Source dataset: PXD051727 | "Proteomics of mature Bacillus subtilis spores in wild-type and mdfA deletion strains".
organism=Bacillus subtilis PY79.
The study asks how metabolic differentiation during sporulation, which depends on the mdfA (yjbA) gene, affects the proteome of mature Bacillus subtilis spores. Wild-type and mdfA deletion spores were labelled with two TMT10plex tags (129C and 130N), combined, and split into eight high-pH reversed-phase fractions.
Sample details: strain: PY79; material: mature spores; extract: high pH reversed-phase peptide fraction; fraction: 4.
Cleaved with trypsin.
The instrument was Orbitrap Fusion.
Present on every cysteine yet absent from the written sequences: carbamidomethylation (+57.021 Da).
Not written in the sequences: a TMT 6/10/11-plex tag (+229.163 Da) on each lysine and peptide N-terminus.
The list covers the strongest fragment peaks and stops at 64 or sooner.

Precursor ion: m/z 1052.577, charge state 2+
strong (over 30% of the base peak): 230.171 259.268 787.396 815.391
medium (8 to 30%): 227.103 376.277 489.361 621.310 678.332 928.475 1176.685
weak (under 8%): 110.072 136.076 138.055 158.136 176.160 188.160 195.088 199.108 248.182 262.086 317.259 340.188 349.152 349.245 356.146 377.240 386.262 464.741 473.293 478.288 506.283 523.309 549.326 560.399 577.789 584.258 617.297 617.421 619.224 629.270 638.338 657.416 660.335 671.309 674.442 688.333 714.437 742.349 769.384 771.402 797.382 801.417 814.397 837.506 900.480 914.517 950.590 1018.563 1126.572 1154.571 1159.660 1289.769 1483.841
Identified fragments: y1 (376.277); y2 (489.361); y3 (560.399); y4 (674.442); y5 (837.506); y6 (950.590); y8 (1176.685); y9 (1289.769); y11 (1483.841); b1 (377.240); b2 (506.283); b3 (621.310); b4 (678.332); b5 (815.391); b6 (928.475); b8 (1154.571); b8^2 (577.789); y4-NH3 (657.416); y8-NH3 (1159.660); b5-H2O (797.382); a1 (349.245); a2 (478.288); a5 (787.396); a6 (900.480); a8 (1126.572); int. GH (195.088); int. PE-CO (199.108); int. PE (227.103); int. LPE (340.188); int. YNA (349.152); int. PEIYN (617.297); int. PEIYNA (688.333); Imm-H (110.072); Imm-Y (136.076); cleaved tag (230.171)
Suggested sequence: FEDGHLPEIYNAIK
Chance of being right: 0.99
Modifications: only the fixed ones
Elemental formula: C92[13C]8H152N20[15N]2O27
Monoisotopic mass: 2103.1406 Da
Intensity explained: 66%
Bond coverage: 12 of 13
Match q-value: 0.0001
From protein: ATP synthase subunit beta (atpD, P37809)
Neutral mass: 2103.139 Da